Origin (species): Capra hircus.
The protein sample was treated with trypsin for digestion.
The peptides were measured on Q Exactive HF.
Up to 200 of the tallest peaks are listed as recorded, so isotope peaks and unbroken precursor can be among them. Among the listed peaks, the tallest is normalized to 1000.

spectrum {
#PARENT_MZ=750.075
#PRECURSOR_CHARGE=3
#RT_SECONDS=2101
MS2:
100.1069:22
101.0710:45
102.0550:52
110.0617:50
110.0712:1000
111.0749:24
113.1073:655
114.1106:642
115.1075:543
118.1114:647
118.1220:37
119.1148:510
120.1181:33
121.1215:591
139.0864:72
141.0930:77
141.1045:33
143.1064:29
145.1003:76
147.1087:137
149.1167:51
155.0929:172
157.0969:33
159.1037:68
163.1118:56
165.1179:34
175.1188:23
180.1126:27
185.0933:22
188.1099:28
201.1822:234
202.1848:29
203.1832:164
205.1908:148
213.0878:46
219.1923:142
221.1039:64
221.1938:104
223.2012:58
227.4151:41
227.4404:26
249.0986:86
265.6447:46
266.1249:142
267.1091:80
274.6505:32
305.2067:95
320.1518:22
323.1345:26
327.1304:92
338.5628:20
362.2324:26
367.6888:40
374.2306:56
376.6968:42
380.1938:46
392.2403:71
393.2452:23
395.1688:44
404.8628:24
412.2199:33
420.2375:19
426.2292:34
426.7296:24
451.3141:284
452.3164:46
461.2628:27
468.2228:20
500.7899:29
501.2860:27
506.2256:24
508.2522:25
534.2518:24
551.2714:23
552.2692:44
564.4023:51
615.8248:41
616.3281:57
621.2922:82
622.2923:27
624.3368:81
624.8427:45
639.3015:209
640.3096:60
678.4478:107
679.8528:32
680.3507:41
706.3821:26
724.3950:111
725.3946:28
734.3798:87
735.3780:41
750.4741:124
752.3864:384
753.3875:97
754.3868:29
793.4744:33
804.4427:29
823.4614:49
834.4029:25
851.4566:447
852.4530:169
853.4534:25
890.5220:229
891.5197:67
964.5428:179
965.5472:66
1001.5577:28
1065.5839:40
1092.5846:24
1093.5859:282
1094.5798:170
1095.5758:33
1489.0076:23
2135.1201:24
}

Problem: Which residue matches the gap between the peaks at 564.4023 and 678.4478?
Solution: The residue mass of asparagine (N) is 114.0429, which matches the gap of 114.0455.

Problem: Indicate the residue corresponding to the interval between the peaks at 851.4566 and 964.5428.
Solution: The gap equals 113.0862 and corresponds to leucine or isoleucine (L/I), which has a residue mass of 113.0841.

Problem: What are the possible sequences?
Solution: (+304.21)-SC(+57.02)SLVLEHQPDNIK(+304.21)
Probability correct: 0.99

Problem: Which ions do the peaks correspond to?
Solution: imm(Q) at 101.0710, imm(E) at 102.0550, imm(H) at 110.0712, imm(H) 13C at 111.0749, reporter ion at 113.1073, reporter ion at 114.1106, reporter ion at 115.1075, reporter ion at 118.1114, reporter ion at 118.1220, reporter ion at 119.1148, reporter ion at 120.1181, reporter ion at 121.1215, int(PD-CO) at 185.0933, int(PD) at 213.0878, int(EH-H2O) at 249.0986, int(HQ) at 266.1249, int(EH) at 267.1091, int(PDN) at 327.1304, int(LEH) at 380.1938, b1 at 392.2403, b1 13C at 393.2452, int(EHQ) at 395.1688, y1 at 451.3141, y1 13C at 452.3164, y6-H2O^2+ at 500.7899, int(LEHQ) at 508.2522, b2 at 552.2692, y2 at 564.4023, b8^2+ at 615.8248, b8^2+ 13C at 616.3281, b3-H2O at 621.2922, b3-H2O 13C at 622.2923, b3 at 639.3015, b3 13C at 640.3096, y3 at 678.4478, b9^2+ at 679.8528, b9^2+ 13C at 680.3507, a4 at 724.3950, a4 13C at 725.3946, b4-H2O at 734.3798, b4-H2O 13C at 735.3780, b4 at 752.3864, b4 13C at 753.3875, b4 13C2 at 754.3868, y4 at 793.4744, a5 at 823.4614, b12-NH3^2+ at 834.4029, b5 at 851.4566, b5 13C at 852.4530, b5 13C2 at 853.4534, y5 at 890.5220, y5 13C at 891.5197, b6 at 964.5428, b6 13C at 965.5472, y6-NH3 at 1001.5577, a7 at 1065.5839, b7 at 1093.5859, b7 13C at 1094.5798, b7 13C2 at 1095.5758

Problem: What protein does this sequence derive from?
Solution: peptidylprolyl isomerase (A0A8C2NNV3), residues 338 to 351; it is shared, with other genes numbering 6.

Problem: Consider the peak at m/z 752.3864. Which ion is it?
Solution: The peak at m/z 752.3864 is the ion b4, which here means the first 4 residues (SCSL), charge 1+.